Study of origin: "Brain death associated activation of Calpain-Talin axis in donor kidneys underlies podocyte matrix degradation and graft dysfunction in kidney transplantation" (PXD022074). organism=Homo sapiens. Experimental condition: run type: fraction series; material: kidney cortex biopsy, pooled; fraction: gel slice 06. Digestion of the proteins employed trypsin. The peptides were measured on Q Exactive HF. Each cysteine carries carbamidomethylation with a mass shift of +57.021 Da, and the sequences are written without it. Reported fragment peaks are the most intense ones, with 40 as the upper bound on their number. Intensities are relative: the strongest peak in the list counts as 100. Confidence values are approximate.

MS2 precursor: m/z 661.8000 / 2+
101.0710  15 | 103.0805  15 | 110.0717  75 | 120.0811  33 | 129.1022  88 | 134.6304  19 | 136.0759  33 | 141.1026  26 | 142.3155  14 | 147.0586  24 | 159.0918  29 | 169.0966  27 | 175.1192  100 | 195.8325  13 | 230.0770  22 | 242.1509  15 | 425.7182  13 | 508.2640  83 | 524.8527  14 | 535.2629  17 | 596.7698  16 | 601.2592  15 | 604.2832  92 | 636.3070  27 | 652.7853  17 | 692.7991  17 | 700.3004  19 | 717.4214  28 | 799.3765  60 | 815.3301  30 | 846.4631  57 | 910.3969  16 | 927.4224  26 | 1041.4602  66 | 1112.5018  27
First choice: DNAGDRADFWR
Match probability: 0.98
Close rivals: none
Modifications: none
Elemental formula: C56H79N19O19
Matched intensity: 37%
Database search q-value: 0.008
From protein: Tight junction protein 2 (TJP2, Q9UDY2)
Residues: 677-687
Taxon: Homo sapiens
Order taken from the database: A3-D5, R6-A7, F9-W10
Labelled peaks: 120.0811 -> immonium F, 159.0918 -> immonium W, 175.1192 -> y1, 230.0770 -> b2, 425.7182 -> y6²⁺, 508.2640 -> y3, 604.2832 -> y10²⁺, 652.7853 -> parent-H2O²⁺, 700.3004 -> b7, 815.3301 -> b8